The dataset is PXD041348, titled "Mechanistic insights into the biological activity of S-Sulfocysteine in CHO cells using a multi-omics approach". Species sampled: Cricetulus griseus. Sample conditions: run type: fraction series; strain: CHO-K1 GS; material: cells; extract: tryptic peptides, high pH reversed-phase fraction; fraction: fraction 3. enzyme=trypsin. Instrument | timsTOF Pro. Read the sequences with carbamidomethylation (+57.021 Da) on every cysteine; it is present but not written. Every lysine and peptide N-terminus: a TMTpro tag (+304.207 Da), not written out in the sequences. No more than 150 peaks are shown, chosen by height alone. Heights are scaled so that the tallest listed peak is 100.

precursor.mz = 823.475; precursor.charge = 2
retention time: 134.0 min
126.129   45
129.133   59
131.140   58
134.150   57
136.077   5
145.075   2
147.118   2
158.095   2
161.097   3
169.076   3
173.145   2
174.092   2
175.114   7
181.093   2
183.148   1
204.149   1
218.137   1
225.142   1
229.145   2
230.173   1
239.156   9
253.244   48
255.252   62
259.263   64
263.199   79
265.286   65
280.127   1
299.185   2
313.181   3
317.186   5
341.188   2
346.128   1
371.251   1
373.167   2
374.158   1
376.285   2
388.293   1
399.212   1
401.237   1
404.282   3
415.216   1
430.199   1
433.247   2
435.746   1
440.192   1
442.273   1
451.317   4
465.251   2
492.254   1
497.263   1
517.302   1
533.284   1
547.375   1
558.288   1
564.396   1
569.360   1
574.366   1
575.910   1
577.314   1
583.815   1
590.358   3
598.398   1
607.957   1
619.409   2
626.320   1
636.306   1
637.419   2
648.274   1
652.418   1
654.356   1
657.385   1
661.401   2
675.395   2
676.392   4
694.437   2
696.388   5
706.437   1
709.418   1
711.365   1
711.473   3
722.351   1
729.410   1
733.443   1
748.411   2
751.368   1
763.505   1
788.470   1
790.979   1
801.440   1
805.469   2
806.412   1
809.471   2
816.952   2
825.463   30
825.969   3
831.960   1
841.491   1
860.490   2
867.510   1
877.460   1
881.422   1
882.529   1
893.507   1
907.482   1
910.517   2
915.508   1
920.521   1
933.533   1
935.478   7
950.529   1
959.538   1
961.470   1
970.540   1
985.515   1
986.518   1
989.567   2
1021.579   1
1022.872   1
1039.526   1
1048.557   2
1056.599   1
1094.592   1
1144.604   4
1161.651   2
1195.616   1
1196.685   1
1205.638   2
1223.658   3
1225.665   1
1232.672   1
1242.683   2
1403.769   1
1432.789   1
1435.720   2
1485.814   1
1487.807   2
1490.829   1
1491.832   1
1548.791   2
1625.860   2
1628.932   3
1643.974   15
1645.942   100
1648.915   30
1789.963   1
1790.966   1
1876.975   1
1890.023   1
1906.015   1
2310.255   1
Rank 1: VWSEELFK
Estimated confidence: 90%
Modifications: only the fixed ones
Molecular formula: C66[13C]14H122N12[15N]4O20
Calculated monoisotopic mass: 1644.9372 Da
Intensity explained: 38%
Bond coverage: 5 of 7
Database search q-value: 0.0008
Neutral mass: 1644.935 Da
Fragment assignments: 451.317 y1; 598.398 y2; 711.473 y3; 1056.599 y6; 1242.683 y7; 404.282 b1; 590.358 b2; 935.478 b5; 1048.557 b6; 1195.616 b7; 694.437 y3-NH3; 376.285 a1; 907.482 a5; 1645.942 p; 126.129 reporter; 129.133 reporter; 131.140 reporter; 134.150 reporter